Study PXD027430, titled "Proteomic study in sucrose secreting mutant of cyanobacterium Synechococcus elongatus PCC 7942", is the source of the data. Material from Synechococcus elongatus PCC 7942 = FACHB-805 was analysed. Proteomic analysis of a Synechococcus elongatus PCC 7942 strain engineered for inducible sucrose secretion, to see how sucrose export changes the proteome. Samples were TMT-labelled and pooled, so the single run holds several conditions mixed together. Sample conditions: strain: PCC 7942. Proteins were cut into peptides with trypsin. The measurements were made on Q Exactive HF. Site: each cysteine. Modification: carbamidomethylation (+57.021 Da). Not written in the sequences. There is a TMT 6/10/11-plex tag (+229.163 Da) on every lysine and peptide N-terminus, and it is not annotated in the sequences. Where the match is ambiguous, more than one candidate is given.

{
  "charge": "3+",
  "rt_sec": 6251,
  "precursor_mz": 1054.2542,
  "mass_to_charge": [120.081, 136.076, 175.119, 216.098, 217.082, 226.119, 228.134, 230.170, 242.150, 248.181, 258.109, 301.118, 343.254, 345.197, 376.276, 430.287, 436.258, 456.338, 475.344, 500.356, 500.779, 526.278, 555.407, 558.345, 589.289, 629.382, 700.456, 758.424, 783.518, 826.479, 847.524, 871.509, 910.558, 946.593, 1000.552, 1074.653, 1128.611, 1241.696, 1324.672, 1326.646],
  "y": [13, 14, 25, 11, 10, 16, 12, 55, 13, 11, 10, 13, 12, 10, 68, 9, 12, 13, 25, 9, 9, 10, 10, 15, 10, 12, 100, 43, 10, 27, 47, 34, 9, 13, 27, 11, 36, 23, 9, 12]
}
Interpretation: SIQAEIEQINTDTTSLIQVFPQVK - 0.99
PTMs: only the fixed ones; Molecular formula: C135[13C]8H236N32[15N]2O45; Precursor error: -0.8 ppm; Intensity explained: 73%; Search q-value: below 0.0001; Precursor neutral mass: 3159.741 Da; Order not shown by the fragments: S1-I2, N10-I17, P21-Q22
Assigned peaks: y1 at 376.28, y2 at 475.34, y4 at 700.46, y5 at 847.52, y6 at 946.59, y7 at 1074.65, b2 at 430.29, b3 at 558.35, b4 at 629.38, b5 at 758.42, b6 at 871.51, b7 at 1000.55, b8 at 1128.61, b9 at 1241.70, NT internal at 216.10, TD internal at 217.08, PQ internal at 226.12, IN internal at 228.13, IQ internal at 242.15, EQ internal at 258.11, Imm-F at 120.08, intact tag at 230.17